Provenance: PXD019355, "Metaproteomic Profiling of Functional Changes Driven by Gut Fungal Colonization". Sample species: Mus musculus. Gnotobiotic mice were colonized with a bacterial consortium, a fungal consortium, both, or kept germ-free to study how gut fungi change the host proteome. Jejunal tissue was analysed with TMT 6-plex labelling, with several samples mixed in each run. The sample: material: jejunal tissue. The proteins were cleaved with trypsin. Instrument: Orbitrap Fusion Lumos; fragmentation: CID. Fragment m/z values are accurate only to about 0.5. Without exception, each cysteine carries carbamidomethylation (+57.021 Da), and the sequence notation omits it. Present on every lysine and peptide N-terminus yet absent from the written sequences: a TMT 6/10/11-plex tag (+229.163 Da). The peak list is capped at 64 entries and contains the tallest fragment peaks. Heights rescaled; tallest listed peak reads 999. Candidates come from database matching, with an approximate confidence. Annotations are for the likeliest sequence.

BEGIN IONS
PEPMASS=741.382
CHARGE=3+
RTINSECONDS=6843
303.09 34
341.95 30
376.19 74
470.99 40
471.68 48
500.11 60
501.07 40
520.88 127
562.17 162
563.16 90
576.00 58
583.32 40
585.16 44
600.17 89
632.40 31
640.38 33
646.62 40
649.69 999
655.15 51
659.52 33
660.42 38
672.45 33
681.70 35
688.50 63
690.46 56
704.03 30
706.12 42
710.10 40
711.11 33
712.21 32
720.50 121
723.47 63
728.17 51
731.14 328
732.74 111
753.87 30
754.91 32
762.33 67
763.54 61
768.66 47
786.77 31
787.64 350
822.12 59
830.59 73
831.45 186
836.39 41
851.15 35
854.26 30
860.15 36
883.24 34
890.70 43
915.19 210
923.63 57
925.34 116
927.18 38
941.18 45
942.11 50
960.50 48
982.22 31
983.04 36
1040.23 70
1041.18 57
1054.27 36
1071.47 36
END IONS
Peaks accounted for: 303.09: y2 | 520.88: b8^2+ | 562.17: y4 | 600.17: b4 | 649.69: b10^2+ | 731.14: b11^2+ | 762.33: y6 | 787.64: b12^2+ | 925.34: y7 | 1054.27: y8
Leading candidate: ILGSPEDVQEYLSCVQR
Probability correct: 0.99
Mods: only the fixed ones
Theoretical neutral mass: 2221.1252 Da
Explained intensity: 45%
Bonds covered: 8 of 16
Observed mass: 2221.124 Da
Peptide ends: one end was not made by the enzyme